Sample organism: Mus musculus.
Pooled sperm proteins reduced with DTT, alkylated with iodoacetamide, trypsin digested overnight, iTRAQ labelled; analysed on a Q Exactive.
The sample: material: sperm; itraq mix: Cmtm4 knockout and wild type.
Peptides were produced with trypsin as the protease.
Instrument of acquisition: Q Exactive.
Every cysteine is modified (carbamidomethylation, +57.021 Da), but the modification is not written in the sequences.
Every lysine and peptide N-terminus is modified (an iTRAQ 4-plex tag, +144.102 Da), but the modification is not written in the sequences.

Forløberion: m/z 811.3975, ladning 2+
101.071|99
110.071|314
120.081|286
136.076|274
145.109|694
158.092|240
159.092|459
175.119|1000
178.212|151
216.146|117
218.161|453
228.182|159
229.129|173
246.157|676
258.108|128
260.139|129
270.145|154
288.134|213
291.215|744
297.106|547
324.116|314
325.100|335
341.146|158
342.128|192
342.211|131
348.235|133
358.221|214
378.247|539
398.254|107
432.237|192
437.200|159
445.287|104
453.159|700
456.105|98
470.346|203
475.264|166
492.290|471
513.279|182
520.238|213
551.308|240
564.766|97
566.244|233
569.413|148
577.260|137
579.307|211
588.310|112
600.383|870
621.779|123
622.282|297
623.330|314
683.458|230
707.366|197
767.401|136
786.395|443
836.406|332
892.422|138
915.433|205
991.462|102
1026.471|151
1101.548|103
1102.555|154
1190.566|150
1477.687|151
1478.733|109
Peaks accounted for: 101.071 -> Q immonium | 120.081 -> F immonium | 136.076 -> Y immonium | 145.109 -> intact tag | 159.092 -> W immonium | 218.161 -> a1 | 246.157 -> b1 | 291.215 -> y1 | 378.247 -> y2 | 432.237 -> b2 | 475.264 -> y3-NH3 | 492.290 -> y3 | 551.308 -> a3 | 579.307 -> b3 | 623.330 -> y4 | 707.366 -> b4 | 786.395 -> y5 | 836.406 -> b5 | 915.433 -> y6 | 1026.471 -> y7-NH3 | 1190.566 -> y8
Top candidate: TWFQEYMNSK - almost certain
Modified residues: only the fixed ones | Chemical formula: C69[13C]6H108N16[15N]2O20S | Theoretical neutral mass: 1620.7850 Da | From protein: Nuclear pore complex protein Nup93 (Nup93, Q8BJ71) | Residues: 350-359 | Protein's organism: Mus musculus